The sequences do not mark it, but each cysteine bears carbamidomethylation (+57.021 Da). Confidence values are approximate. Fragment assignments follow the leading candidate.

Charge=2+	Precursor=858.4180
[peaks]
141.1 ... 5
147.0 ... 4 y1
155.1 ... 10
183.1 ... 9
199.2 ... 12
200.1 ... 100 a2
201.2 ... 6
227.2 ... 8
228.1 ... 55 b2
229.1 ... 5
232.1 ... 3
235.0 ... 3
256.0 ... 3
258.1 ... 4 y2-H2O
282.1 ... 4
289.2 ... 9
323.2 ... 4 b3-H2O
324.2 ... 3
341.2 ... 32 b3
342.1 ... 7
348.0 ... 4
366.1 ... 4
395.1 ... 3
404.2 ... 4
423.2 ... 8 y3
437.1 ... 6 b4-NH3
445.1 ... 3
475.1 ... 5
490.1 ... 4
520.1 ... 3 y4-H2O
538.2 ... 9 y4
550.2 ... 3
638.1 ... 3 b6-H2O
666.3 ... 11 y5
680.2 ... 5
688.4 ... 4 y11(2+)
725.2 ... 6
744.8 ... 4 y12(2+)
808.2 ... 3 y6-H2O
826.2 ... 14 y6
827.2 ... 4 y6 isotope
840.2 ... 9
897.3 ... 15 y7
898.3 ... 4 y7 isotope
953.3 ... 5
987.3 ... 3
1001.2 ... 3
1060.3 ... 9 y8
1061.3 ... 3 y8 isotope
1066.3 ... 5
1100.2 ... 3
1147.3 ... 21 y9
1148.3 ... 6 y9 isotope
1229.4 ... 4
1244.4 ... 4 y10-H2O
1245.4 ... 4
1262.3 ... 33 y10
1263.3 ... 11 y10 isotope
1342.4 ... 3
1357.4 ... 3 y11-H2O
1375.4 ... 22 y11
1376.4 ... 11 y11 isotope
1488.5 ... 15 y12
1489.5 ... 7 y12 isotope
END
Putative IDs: {"NILIDSYACKDFEK": "99%"}
PTMs: only the fixed ones; Formula: C76H118N18O25S; Precursor error: -1.3 ppm; Share of listed intensity explained: 72%; Cleavages seen: 11 of 13; Neutral mass: 1714.821 Da

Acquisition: Taxon: Plasmodium berghei anka. Sample conditions: strain: ANKA; extract: anti-HA co-immunoprecipitation. The fragment scans are low resolution (about ±0.5 m/z).